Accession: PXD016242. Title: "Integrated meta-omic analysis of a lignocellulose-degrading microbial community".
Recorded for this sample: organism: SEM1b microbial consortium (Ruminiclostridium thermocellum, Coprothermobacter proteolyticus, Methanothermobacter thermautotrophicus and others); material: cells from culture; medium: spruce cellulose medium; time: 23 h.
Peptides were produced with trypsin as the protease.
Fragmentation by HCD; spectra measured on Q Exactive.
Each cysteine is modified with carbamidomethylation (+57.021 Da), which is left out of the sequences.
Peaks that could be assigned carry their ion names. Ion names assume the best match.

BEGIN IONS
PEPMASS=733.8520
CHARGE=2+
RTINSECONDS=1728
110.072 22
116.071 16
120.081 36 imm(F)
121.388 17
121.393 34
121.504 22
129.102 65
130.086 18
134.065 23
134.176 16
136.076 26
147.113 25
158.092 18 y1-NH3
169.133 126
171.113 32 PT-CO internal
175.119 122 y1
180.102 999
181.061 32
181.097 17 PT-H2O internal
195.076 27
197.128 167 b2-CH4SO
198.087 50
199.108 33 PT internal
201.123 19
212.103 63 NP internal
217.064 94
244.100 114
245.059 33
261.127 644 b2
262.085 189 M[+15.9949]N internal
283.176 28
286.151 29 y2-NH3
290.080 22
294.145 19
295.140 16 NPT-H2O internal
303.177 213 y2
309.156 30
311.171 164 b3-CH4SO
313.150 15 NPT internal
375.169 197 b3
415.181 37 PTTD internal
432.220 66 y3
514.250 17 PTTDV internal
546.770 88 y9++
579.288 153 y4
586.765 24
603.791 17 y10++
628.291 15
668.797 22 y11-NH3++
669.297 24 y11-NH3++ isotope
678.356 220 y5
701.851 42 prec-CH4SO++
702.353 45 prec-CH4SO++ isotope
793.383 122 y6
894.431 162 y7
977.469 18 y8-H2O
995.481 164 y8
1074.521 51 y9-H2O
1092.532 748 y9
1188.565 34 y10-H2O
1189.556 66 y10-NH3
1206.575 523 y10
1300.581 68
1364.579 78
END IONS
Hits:
- IM[+15.9949]NPTTDVFEQR	99%
Modified residues: oxidation on M2
Formula: C62H99N17O22S
Precursor mass error: +1.6 ppm
Matched intensity: 69%
Taxon: Acetivibrio thermocellus
Observed mass: 1465.689 Da